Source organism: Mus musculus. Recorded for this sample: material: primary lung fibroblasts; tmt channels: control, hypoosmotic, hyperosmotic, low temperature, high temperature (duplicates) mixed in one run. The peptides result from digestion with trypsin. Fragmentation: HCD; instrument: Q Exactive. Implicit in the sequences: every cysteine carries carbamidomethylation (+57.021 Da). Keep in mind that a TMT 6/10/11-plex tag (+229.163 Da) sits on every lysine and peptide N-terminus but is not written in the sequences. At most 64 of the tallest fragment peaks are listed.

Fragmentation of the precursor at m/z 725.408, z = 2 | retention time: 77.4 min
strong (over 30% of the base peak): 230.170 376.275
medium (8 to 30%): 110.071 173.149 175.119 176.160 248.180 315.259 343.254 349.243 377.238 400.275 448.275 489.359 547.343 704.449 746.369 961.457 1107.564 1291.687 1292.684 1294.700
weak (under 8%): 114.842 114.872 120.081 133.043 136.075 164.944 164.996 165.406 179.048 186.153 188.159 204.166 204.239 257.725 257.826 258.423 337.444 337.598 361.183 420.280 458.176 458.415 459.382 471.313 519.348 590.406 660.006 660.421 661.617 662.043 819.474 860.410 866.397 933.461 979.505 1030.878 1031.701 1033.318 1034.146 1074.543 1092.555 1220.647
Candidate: LGACNDTLK
Est. probability: 0.80
Alternatives: LGACDNTLK (0.20)
Two adjacent residues could be the other way round.
Measured neutral mass: 1448.801 Da
Fragment ions (best match): 376.275 = y1 | 489.359 = y2 | 590.406 = y3 | 819.474 = y5 | 979.505 = y6 | 1107.564 = y8 | 343.254 = b1 | 400.275 = b2 | 471.313 = b3 | 860.410 = b6 | 961.457 = b7 | 1074.543 = b8 | 315.259 = a1 | 933.461 = a7 | 133.043 = imm C(cam) | 230.170 = cleaved tag